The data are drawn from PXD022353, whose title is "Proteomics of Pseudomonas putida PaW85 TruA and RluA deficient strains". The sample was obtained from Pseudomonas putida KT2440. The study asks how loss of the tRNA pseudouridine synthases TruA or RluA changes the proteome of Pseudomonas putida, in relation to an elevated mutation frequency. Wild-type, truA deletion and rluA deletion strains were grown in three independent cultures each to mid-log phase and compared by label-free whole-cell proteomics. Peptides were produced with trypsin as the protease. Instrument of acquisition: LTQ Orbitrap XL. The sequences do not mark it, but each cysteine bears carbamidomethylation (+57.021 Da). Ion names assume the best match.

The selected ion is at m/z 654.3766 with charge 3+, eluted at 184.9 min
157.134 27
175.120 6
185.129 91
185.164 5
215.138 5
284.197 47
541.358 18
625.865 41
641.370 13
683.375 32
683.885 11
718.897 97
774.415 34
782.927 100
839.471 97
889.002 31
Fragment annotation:
mz,ion
175.120,y(1)
541.358,y(4)
625.865,y(11) 2+
683.375,y(12) 2+
718.897,y(13) 2+
782.927,y(14) 2+
839.471,y(15) 2+
889.002,y(16) 2+
185.129,b(2)
284.197,b(3)
774.415,y(14)-NH3 2+
157.134,a(2)
Putative peptide: LAVLQADLAEALPDRPLR [0.90]
Mods: none | Calculated monoisotopic mass: 1960.1106 Da | Matched intensity: 95% | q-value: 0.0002 | Source protein: tRNA 5-carboxymethoxyuridine methyltransferase (cmoM, Q88QB6) | Protein positions: 27-44 | Protein's organism: Pseudomonas putida | Residues whose order the peaks leave open: L1-A2, L8-D14, R15-L17